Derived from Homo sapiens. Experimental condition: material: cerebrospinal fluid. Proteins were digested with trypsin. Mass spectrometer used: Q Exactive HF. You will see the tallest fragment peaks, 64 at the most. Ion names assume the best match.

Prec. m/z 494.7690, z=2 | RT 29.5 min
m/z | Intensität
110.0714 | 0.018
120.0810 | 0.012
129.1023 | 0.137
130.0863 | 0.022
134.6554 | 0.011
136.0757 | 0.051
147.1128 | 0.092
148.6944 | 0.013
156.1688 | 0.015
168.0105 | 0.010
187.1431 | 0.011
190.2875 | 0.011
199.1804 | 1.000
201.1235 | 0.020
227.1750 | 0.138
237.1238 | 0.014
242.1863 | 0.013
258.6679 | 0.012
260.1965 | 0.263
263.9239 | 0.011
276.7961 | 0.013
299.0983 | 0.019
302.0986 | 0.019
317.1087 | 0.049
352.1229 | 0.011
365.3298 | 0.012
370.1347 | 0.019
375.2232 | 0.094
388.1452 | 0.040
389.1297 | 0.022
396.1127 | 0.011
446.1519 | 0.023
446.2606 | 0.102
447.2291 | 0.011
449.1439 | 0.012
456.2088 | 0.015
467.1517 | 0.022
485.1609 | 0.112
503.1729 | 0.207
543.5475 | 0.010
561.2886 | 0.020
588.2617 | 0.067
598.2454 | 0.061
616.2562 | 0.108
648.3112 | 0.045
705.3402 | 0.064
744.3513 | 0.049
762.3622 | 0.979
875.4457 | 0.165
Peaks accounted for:
mz,ion
129.1023,y1-H2O
130.0863,y1-NH3
147.1128,y1
199.1804,a2
227.1750,b2
242.1863,y2-H2O
260.1965,y2
302.0986,int DAD
317.1087,int GGSD
375.2232,y3
389.1297,int SDAD
446.2606,y4
561.2886,y5
705.3402,y7
744.3513,y8-H2O
762.3622,y8
875.4457,y9
Best hit: IIGGSDADIK, very high, 99%
Mods: none; Elemental formula: C42H73N11O16; Calculated mass: 987.5237 Da; Precursor error: -0.2 ppm; Backbone bonds with an ion: 8 of 9; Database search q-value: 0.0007; From protein: Complement C1s subcomponent (C1S, P09871); Protein's organism: Homo sapiens; Neutral mass: 987.523 Da; Order not fixed by the main ion series: G4-S5